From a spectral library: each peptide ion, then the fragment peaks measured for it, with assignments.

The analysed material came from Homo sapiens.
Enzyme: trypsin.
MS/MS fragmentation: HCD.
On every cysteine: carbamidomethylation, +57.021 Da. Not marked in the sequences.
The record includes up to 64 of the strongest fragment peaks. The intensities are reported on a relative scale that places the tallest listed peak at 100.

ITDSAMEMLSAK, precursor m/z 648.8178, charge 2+
120.082, 4;
129.103, 3 = y1-H2O+;
136.077, 29;
142.124, 22;
147.114, 6 = y1+;
152.109, 3;
160.920, 3;
169.135, 7;
175.120, 4;
181.099, 5;
187.146, 62 = a2+;
189.090, 3 = internal TD-CO;
197.131, 7 = b2-H2O+;
215.141, 35 = b2+;
217.084, 5 = internal TD;
218.152, 3 = y2+;
219.151, 5;
255.690, 3;
256.092, 3;
268.990, 3;
269.068, 3;
273.031, 3;
274.015, 3;
274.105, 4 = internal DSA;
275.105, 5;
284.012, 13;
289.027, 3;
292.131, 13;
305.184, 24 = y3+;
305.994, 5;
311.175, 4;
312.158, 5 = b3-H2O+;
315.043, 7;
354.209, 3;
357.142, 7;
405.270, 4;
417.208, 4 = b4+;
418.270, 15 = y4+;
431.382, 3;
434.989, 4;
471.992, 13;
496.996, 4;
507.975, 4;
539.099, 4;
549.313, 15 = y5+;
557.314, 4;
678.355, 22 = y6+;
679.366, 4;
774.438, 6;
775.445, 19;
809.395, 45 = y7+;
849.483, 14;
849.972, 4;
867.249, 4;
880.432, 37 = y8+;
967.474, 37 = y9+;
968.464, 12;
1003.559, 17;
1082.498, 100 = y10+;
1084.789, 5;
1100.545, 7;
1101.568, 5;
1183.547, 61 = y11+;
1212.507, 4
Posterior probability: 0.99

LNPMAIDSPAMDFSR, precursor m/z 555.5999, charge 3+
101.072, 11;
102.056, 5;
103.022, 6;
104.054, 17 = M immonium;
110.072, 38;
120.081, 6 = F immonium;
129.102, 5;
134.994, 23;
136.076, 5;
141.103, 18 = internal PA-CO;
153.103, 17;
157.098, 4 = internal SP-CO;
157.134, 5 = internal AI-CO;
169.098, 22 = internal PA;
173.056, 7;
175.119, 30 = y1+;
178.054, 7;
183.113, 31;
183.150, 4;
185.093, 4 = internal SP;
185.129, 4 = internal AI;
200.140, 13 = a2+;
201.106, 21 = internal PM-CO;
203.020, 6;
205.194, 8;
205.199, 48;
210.026, 6;
211.108, 18 = b2-NH3+;
212.103, 4 = internal NP;
228.135, 36 = b2+;
229.101, 33 = internal PM;
240.098, 4;
262.151, 4 = y2+;
300.138, 57 = internal PMA;
343.125, 5;
385.227, 13;
397.001, 13;
409.220, 62 = y3+;
412.192, 16 = y7++;
413.223, 18 = internal PMAI;
414.181, 11 = internal NPMA;
415.165, 15 = internal PAMD;
482.244, 5;
500.357, 13;
510.240, 10 = b5-NH3+;
524.247, 65 = y4+;
527.265, 20 = b5+;
528.249, 31 = internal PMAID;
543.326, 18;
597.271, 5;
615.282, 15 = internal PMAIDS;
637.417, 26;
640.347, 9 = b6+;
655.288, 100 = y5+;
726.326, 81 = y6+;
750.500, 14;
783.373, 6;
823.378, 72 = y7+;
842.408, 6 = b8+;
910.410, 24 = y8+;
1025.437, 24 = y9+;
1050.920, 4;
1138.524, 7 = y10+;
1209.556, 13 = y11+
Posterior probability: 0.99

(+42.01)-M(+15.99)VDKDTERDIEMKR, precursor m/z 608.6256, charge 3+
129.102, 6;
162.059, 3 = a1+;
171.149, 4;
175.119, 18 = y1+;
190.053, 44 = b1+;
197.129, 2;
199.145, 3;
215.103, 3 = internal VD;
225.043, 1;
239.095, 4;
294.951, 3;
434.255, 3 = y3+;
465.715, 8;
474.251, 9;
474.577, 3;
512.588, 4 = y12+++;
512.922, 5 = y12+++ M+1;
545.537, 2;
545.611, 16 = y13+++;
563.299, 3 = y4+;
567.286, 1;
567.618, 3;
572.293, 1;
573.285, 4;
581.292, 6;
581.616, 4;
581.952, 6;
582.792, 4;
583.278, 4;
587.294, 100 = p-CH4SO+++;
588.950, 2;
589.303, 29 = y9++;
589.556, 11;
594.057, 5;
594.306, 4;
594.624, 4;
598.561, 3;
600.823, 4;
601.073, 3;
602.624, 6 = p-H2O+++;
602.955, 8 = p-NH3+++;
605.320, 4;
605.572, 2;
646.818, 18 = y10++;
647.311, 7;
676.374, 5;
686.347, 4;
692.363, 4;
710.865, 28 = y11++;
748.384, 2;
750.361, 1;
759.380, 3;
759.863, 6 = y12-NH3++;
768.378, 48 = y12++;
791.410, 3 = y6+;
793.384, 3;
809.402, 2 = y13-NH3++;
809.907, 4 = y13-NH3++ M+1;
817.912, 49 = y13++;
825.377, 3 = b13++;
825.882, 4 = b13++ M+1;
884.482, 3;
1005.498, 1;
1361.628, 1
Posterior probability: 0.99